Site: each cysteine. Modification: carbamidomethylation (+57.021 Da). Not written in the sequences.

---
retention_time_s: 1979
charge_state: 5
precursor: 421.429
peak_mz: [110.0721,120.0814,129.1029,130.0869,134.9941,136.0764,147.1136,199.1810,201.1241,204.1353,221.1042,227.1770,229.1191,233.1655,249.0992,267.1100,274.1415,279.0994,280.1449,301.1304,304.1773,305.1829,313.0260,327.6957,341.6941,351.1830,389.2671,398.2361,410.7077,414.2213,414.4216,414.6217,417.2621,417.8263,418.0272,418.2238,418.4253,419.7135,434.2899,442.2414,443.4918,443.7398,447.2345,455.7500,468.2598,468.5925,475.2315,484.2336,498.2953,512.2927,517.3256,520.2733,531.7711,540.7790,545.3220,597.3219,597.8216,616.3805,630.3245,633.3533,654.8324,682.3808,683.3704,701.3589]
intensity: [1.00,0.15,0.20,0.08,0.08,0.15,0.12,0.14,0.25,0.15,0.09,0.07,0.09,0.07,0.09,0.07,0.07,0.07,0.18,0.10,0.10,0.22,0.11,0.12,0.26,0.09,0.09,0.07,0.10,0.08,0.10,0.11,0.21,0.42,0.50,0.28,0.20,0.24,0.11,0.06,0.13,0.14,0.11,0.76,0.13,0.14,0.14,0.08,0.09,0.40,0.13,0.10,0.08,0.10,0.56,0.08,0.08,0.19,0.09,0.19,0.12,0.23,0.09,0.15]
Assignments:
- imm(H), 110.0721
- imm(F), 120.0814
- y1-H2O, 129.1029
- y1-NH3, 130.0869
- y1, 147.1136
- int LI-CO, 199.1810
- int LD-CO, 201.1241
- y2, 204.1353
- int LI, 227.1770
- int LD, 229.1191
- int EH-H2O, 249.0992
- int EH, 267.1100
- y8+++, 280.1449
- b2, 304.1773
- y3, 305.1829
- b5++, 341.6941
- y7++, 351.1830
- a3, 389.2671
- b6++, 398.2361
- y8-H2O++, 410.7077
- b3, 417.2621
- parent-H2O^5, 417.8263
- parent-NH3^5, 418.0272
- parent-NH3^5 isotope, 418.2238
- parent-NH3^5 2nd isotope, 418.4253
- y8++, 419.7135
- y4, 442.2414
- b7-NH3++, 447.2345
- b7++, 455.7500
- b11+++, 468.2598
- b11+++ isotope, 468.5925
- y9-H2O++, 475.2315
- y9++, 484.2336
- b8++, 512.2927
- a4, 517.3256
- y14+++, 520.2733
- y10-H2O++, 531.7711
- y10++, 540.7790
- b4, 545.3220
- y11++, 597.3219
- y11++ isotope, 597.8216
- y6, 630.3245
- b10++, 633.3533
- y12++, 654.8324
- b5, 682.3808
- y7, 701.3589
Putative peptide: RFIQHLDLIEHASTHTGK
Probability: 99%
Modified residues: none
Molecular formula: C93H147N29O27
Cleavages seen: 15 of 17
Protein's organism: Homo sapiens
Neutral mass: 2102.109 Da
Order not fixed by the main ion series: R1-F2, S13-T14

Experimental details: The sample was obtained from Homo sapiens. These are HCD spectra.